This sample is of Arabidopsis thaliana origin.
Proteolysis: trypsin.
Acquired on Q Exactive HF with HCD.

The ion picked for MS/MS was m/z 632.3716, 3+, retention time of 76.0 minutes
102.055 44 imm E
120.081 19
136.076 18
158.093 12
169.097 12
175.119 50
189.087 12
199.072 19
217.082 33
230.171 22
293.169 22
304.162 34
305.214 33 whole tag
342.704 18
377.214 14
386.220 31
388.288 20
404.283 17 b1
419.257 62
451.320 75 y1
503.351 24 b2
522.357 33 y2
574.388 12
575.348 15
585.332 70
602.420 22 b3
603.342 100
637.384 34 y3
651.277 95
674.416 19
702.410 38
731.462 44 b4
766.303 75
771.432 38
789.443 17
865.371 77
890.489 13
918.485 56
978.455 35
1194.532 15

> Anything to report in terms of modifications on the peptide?
Yes. Present: a TMTpro tag on the N-terminus and a TMTpro tag on K12.

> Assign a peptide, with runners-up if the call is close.
[+304.2071]-VVVELGDEIDAK[+304.2071]
How sure: almost certain, 99%
Probable co-eluting peptide: [+304.2071]-GGPSVSEIVDSMEER, charge 3, m/z 632.65; its peaks: y1 175.119, y2 304.162, b2 419.257, b4 603.342, y5 651.277, b5 702.410, y6 766.303, b6 789.443, y7 865.371, b7 918.485, y8 978.455, y10 1194.532